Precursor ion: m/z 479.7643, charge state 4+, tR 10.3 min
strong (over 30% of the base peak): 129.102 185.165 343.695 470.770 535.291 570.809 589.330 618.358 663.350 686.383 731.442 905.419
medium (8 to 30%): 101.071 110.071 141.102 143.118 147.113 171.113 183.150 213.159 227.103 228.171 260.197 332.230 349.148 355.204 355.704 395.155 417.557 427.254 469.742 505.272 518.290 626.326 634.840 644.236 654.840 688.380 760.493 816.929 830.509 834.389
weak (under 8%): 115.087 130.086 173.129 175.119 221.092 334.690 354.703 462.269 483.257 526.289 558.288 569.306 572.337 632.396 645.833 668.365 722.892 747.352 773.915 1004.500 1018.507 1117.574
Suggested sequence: IVASTTTKGEEIPAGEKGK
How sure: 0.99
Chemical formula: C82H142N22O30
Precursor mass error: +1.0 ppm
Share of listed intensity explained: 43%
Bond coverage: 9 of 18
Measured neutral mass: 1915.028 Da
Residues whose order the peaks leave open: I1-V2, S4-T5, T6-E11, G15-E16, K17-G18
Fragment ions: 129.102 = y1-H2O+, 130.086 = y1-NH3+, 147.113 = y1+, 185.165 = a2+, 213.159 = b2+, 332.230 = y3+, 334.690 = y7-H2O++, 343.695 = y7++, 483.257 = internal PAGEK, 518.290 = y5+, 589.330 = y6+, 663.350 = y13-H2O++, 686.383 = y7+, 722.892 = y14++, 816.929 = y16++, 1117.574 = b11+
Probably mixed in: KVIITTAGR [z=2] - 175.119 = y1+, 228.171 = b2+, 505.272 = y5+, 618.358 = y6+, 731.442 = y7+, 830.509 = y8+

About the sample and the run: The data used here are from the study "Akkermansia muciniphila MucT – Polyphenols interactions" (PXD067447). The biological source of the sample is Akkermansia muciniphila ATCC BAA-835. Experimental condition: strain: MucT (ATCC BAA-835); material: cells; medium: basal medium; treatment: vehicle control; time: 12 h. Digested with trypsin. For these measurements the instrument was Orbitrap Exploris 480 and fragmentation was done by HCD.